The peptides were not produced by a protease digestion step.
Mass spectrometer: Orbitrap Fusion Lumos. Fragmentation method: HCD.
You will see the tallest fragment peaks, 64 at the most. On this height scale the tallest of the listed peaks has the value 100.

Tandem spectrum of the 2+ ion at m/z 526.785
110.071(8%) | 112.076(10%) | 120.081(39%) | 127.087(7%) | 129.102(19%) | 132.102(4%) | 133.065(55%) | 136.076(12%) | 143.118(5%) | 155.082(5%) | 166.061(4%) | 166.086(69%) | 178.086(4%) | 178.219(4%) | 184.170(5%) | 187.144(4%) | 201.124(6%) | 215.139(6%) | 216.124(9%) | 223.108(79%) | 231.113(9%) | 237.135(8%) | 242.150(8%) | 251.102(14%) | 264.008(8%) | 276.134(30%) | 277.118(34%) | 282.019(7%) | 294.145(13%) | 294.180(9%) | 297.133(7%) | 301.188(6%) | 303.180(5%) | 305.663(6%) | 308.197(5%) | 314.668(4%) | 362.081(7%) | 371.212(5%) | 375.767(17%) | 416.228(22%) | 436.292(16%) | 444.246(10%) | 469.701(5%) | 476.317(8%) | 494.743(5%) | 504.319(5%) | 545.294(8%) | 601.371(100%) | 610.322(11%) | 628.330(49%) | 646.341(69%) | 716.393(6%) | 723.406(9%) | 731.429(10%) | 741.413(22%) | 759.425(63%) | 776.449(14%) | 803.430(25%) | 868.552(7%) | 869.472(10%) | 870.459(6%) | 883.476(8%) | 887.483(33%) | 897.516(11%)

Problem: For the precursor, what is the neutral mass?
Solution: 1051.555 Da. Working: subtract the proton mass 1.00728 from the m/z, then multiply by 2.

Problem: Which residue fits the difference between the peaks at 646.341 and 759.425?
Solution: The step is 113.084; leucine or isoleucine (L/I) has residue mass 113.084 and matches it.

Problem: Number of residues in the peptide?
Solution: It has 9 residues.

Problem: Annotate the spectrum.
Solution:
  166.09 y1 +F
  294.15 y2 +Q
  444.25 b4
  545.29 b5 +T
  646.34 b6 +T
  759.43 b7 +L
  887.48 b8 +Q
  276.13 y2-H2O
  277.12 y2-NH3
  628.33 b6-H2O
  314.67 b6-H2O^2
  741.41 b7-H2O
  371.21 b7-H2O^2
  869.47 b8-H2O
  870.46 b8-NH3
  731.43 a7
  187.14 int. TL-CO
  201.12 int. SL
  215.14 int. TL
  242.15 int. LQ
  120.08 imm(F)

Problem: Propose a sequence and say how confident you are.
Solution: KSLDTTLQF
Match confidence: very high, 99%

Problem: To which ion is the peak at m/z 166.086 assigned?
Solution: m/z 166.086 is assigned as y1, that is, the last residue (F), charge 1+.

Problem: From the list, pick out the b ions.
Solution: b4, b5, b6, b7 and b8.